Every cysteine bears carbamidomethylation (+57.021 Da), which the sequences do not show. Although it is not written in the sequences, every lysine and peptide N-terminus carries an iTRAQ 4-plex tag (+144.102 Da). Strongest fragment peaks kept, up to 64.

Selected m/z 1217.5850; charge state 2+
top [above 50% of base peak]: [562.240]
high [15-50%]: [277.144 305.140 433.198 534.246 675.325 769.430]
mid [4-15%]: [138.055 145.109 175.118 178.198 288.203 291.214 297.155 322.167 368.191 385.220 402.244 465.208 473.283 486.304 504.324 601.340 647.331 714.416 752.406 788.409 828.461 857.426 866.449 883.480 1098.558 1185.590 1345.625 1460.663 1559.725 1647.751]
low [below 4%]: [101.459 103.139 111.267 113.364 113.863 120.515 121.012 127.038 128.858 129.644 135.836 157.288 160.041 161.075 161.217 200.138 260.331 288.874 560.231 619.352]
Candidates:
1. CQEILSVDCSTNNPAQANLR, probability 99%
Elemental formula: C95[13C]3H164N31[15N]O36S2 | Mass error: +2.3 ppm | Intensity explained: 80% | Bonds covered: 17 of 19 | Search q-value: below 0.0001 | Protein match: Clusterin (Clu, Q06890) | Residues: 304-323 | Measured neutral mass: 2433.155 Da
Labelled peaks: 175.12 = y(1), 288.20 = y(2), 402.24 = y(3), 473.28 = y(4), 601.34 = y(5), 769.43 = y(7), 883.48 = y(8), 1098.56 = y(10), 1185.59 = y(11), 1345.63 = y(12), 1460.66 = y(13), 1559.73 = y(14), 305.14 = b(1), 433.20 = b(2), 562.24 = b(3), 675.33 = b(4), 788.41 = b(5), 385.22 = y(3)-NH3, 752.41 = y(7)-NH3, 866.45 = y(8)-NH3, 857.43 = b(6)-H2O, 277.14 = a(1), 534.25 = a(3), 647.33 = a(4), 297.16 = int PAQ, 368.19 = int PAQA, 145.11 = cleaved tag

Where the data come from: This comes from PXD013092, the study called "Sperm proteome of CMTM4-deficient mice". The material is from Mus musculus. Sample conditions: material: sperm; itraq mix: Cmtm4 knockout and wild type. Proteolysis: trypsin. Measurements were performed with Q Exactive as the instrument.